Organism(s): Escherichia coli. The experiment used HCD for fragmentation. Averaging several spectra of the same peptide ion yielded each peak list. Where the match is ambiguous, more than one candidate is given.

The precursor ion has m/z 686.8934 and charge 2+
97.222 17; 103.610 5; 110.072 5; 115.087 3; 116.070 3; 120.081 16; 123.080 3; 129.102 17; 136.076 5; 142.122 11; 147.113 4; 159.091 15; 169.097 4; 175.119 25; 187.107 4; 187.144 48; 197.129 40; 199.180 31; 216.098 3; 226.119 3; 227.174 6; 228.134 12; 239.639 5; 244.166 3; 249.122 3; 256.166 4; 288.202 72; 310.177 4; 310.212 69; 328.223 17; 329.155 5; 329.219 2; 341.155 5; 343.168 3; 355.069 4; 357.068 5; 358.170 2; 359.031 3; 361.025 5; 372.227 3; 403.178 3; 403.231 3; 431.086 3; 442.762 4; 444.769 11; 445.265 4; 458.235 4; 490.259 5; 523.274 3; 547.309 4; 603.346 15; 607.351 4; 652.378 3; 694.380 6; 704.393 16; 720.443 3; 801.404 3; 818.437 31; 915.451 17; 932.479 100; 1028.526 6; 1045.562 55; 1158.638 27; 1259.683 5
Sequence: ITIINNTLSDIR
Confidence: near certain, 99%
Modifications: none; Calculated mass: 1371.7722 Da; Explained intensity: 73%; Stretches of unproven order: none
Ions assigned: y1 +R = 175.12, y2 +I = 288.20, y3 +D = 403.23, y4 +S = 490.26, y5 +L = 603.35, y6 +T = 704.39, y7 +N = 818.44, y8 +N = 932.48, y9 +I = 1045.56, y10 +I = 1158.64, y11 +T = 1259.68, b3 +ITI = 328.22, y7-NH3 = 801.40, y8-NH3 = 915.45, y8-NH3++ = 458.24, y9-NH3 = 1028.53, b2-H2O = 197.13, b3-H2O = 310.21, a2 = 187.14, II-CO internal = 199.18, NT internal = 216.10, II internal = 227.17, IN internal = 228.13